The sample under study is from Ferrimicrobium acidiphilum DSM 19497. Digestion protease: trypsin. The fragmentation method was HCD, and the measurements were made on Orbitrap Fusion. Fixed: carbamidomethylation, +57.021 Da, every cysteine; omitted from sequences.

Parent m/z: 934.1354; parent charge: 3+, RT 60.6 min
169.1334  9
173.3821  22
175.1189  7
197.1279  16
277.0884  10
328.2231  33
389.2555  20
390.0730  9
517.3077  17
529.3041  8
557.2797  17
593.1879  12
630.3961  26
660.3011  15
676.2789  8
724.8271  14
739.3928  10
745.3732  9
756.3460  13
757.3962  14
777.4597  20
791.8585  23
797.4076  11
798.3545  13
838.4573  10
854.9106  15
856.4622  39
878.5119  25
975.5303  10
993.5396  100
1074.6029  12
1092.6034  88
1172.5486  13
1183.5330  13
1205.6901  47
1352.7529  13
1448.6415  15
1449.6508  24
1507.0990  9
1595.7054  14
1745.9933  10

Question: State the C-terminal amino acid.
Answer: R, arginine.

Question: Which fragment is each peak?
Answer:
175.1189,y1
389.2555,y3
517.3077,y4
630.3961,y5
777.4597,y6
878.5119,y7
993.5396,y8
1092.6034,y9
1205.6901,y10
1352.7529,y11
557.2797,b6
757.3962,b8
856.4622,b9
1172.5486,b12
1448.6415,b14
1595.7054,b15
975.5303,y8-H2O
1074.6029,y9-H2O
739.3928,b8-H2O
838.4573,b9-H2O
1449.6508,b14 isotope

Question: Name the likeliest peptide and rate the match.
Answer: APGTMVSIVSNDM[+15.9949]EFLVDTFLQTIR (confidence 0.95)